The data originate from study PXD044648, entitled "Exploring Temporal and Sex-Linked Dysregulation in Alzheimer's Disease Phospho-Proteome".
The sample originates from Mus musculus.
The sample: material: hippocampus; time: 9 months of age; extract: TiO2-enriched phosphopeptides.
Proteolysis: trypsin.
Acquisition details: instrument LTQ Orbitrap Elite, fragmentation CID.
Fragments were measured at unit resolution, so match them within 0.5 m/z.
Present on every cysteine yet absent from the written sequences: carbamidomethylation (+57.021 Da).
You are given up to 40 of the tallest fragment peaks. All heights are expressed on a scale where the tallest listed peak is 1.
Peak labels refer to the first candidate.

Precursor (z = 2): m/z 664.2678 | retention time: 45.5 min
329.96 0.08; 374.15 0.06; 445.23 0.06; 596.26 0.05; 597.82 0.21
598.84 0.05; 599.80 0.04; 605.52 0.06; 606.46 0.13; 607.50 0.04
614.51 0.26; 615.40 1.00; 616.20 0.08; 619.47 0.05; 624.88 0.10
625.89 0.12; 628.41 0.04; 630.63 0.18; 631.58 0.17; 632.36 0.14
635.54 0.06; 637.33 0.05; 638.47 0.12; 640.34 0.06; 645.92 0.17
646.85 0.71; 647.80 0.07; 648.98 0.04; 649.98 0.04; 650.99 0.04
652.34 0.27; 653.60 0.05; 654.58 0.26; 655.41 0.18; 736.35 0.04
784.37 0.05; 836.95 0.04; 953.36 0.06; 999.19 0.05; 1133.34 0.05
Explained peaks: y9 1133.34; b7 736.35; b7-H3PO4 638.47; p-H3PO4++ 615.40
Assignment: GHGGS(ph)FIQECR - strong, 90%
Mass error: +2.6 ppm; Intensity explained: 23%; Cleavages seen: 2 of 10; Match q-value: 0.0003; Protein's organism: Mus musculus; Measured neutral mass: 1326.521 Da; Residues whose order the peaks leave open: G1-H2, G3-I7, Q8-R11